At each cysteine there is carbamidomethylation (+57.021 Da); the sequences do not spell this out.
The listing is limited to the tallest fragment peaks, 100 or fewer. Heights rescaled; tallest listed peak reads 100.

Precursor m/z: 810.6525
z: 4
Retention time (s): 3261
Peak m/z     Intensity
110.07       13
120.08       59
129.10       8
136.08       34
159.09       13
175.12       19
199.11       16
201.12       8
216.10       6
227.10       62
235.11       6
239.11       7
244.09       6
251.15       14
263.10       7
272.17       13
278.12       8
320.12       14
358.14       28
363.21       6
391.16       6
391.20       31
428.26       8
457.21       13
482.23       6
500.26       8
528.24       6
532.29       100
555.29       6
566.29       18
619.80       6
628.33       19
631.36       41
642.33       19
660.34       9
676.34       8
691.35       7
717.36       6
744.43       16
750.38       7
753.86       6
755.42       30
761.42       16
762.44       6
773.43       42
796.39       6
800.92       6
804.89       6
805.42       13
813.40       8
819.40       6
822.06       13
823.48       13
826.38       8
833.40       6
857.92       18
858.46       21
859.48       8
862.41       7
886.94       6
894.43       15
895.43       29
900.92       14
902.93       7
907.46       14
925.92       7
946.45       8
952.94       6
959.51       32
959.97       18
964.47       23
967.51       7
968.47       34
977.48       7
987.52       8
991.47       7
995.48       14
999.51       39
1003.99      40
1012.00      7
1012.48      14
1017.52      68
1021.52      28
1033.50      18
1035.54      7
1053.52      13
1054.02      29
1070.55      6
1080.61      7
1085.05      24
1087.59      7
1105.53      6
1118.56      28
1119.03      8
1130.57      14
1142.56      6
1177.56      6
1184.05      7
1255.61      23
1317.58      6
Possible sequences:
  QHLPATLPEM[Oxidation]VAFYQELHTPTQGQTMVR (confidence 90%)
Monoisotopic mass: 3238.5903 Da; Intensity explained: 32%; Backbone bonds with an ion: 11 of 27; From protein: UNC5C-like protein (UNC5CL, Q8IV45); Position in protein: 67-94; Protein's organism: Homo sapiens; Observed mass: 3238.581 Da
Matched peaks: 110.07 -> imm. H, 120.08 -> imm. F, 136.08 -> imm. Y, 175.12 -> y1+, 500.26 -> y9-H2O++, 619.80 -> y11-NH3++, 676.34 -> y12-NH3++, 691.35 -> y6+, 717.36 -> b13-H2O++, 761.42 -> b7+, 804.89 -> y14-NH3++, 813.40 -> y14++, 959.97 -> y16-NH3++, 968.47 -> y16++, 987.52 -> b9+, 995.48 -> y17-NH3++, 999.51 -> y9-H2O+, 1003.99 -> y17++, 1017.52 -> y9+, 1053.52 -> y18++, 1054.02 -> y18++ 13C, 1118.56 -> y10+, 1255.61 -> y11+

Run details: Species sampled: Homo sapiens. Cleavage enzyme: trypsin. Fragmentation: HCD.